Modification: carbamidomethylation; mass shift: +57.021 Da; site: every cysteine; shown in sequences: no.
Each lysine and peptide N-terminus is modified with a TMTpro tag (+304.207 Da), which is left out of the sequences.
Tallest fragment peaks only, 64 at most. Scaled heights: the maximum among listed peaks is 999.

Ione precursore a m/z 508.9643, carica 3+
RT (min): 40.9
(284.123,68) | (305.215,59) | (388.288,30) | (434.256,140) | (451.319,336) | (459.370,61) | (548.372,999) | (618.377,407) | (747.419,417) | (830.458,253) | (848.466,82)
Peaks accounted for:
m/z 305.215: whole tag
m/z 434.256: b1
m/z 451.319: y1
m/z 548.372: y2
m/z 618.377: b3
m/z 747.419: b4
m/z 830.458: b5-18
m/z 848.466: b5
Possible sequences:
1. ELAETEPK, probability 99%
PTMs: only the fixed ones
Monoisotopic mass: 1523.8692 Da
Precursor mass error: +1.2 ppm
Intensity explained: 94%
Cleavages seen: 6 of 7
Taxon: Homo sapiens

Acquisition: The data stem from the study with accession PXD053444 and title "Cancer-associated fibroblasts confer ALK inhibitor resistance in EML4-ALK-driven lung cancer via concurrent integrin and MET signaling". Sample organism: Homo sapiens. Sample details: run type: fraction series; extract: whole proteome (no phospho-enrichment); tmt channels: vehicle (DMSO) or ALK inhibitor (AL1), monoculture or coculture with fibroblasts, 4 replicates each; fraction: 07. Digest: trypsin. Spectra from Q Exactive.